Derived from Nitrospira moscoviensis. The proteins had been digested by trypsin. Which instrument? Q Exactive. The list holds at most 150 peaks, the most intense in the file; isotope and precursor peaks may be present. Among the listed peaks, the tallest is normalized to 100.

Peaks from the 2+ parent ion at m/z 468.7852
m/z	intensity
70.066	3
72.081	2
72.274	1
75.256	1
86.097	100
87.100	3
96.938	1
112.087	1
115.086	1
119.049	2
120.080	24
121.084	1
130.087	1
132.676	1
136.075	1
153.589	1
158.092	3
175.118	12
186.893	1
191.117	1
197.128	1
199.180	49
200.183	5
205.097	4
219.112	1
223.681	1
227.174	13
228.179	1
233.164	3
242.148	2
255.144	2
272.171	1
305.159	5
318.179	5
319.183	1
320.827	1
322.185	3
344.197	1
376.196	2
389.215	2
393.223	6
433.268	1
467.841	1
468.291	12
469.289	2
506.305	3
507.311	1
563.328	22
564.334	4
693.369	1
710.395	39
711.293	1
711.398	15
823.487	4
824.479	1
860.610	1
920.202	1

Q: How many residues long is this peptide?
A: Its length is 8 residues.

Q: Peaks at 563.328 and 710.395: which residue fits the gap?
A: The gap equals 147.067 and corresponds to phenylalanine (F), which has a residue mass of 147.068.

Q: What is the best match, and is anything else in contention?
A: LLFGLAFR
Match probability: 0.99

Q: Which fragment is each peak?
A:
  175.118 y1
  322.185 y2
  393.223 y3
  506.305 y4
  563.328 y5
  710.395 y6
  227.174 b2
  158.092 y1-NH3
  305.159 y2-NH3
  376.196 y3-NH3
  693.369 y6-NH3
  199.180 a2
  191.117 internal-AF-CO
  205.097 internal-FG
  219.112 internal-AF
  242.148 internal-GLA
  318.179 internal-LFG
  389.215 internal-FGLA
  86.097 immonium L/I
  112.087 immonium R-NH3
  120.080 immonium F
  87.100 immonium L/I 13C
  121.084 immonium F 13C
  200.183 a2 13C
  228.179 b2 13C
  319.183 internal-LFG 13C
  507.311 y4 13C
  564.334 y5 13C
  711.398 y6 13C

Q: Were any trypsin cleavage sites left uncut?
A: Count: 0.

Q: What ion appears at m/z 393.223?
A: Ion y3 is the peak at m/z 393.223: the last 3 residues (AFR), charge 1+.

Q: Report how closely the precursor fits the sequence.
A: Calculation gives m/z 468.7869, hence an error of -3.7 ppm.